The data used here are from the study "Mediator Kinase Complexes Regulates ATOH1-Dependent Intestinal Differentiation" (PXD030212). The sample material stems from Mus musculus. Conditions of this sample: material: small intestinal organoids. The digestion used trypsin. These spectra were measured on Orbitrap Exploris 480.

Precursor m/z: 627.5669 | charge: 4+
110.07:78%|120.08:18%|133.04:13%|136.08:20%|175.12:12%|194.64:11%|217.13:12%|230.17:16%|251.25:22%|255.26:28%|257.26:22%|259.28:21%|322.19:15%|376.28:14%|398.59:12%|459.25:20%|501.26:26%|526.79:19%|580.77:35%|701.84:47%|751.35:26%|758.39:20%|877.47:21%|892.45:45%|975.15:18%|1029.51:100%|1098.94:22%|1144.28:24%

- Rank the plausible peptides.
  [TMT6plex]-YPQ[Deamidated]C[Carbamidomethyl]LHMLELLQYEHFR
Certainty: highly likely, 90%

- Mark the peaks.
  110.07 imm(H), 120.08 imm(F), 133.04 imm(C(cam)), 136.08 imm(Y), 175.12 y1, 230.17 intact tag, 322.19 y2, 459.25 y3, 580.77 b7^2, 701.84 b9^2, 751.35 y5, 758.39 b10^2, 892.45 b5, 1029.51 b6

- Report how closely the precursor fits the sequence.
  By calculation the m/z is 627.5658, which means an error of +1.8 ppm.

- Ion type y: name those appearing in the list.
  y1, y2, y3 and y5.

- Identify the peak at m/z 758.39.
  The annotation at m/z 758.39 is b10^2, which stands for the first 10 residues (YPQCLHMLEL), charge 2+.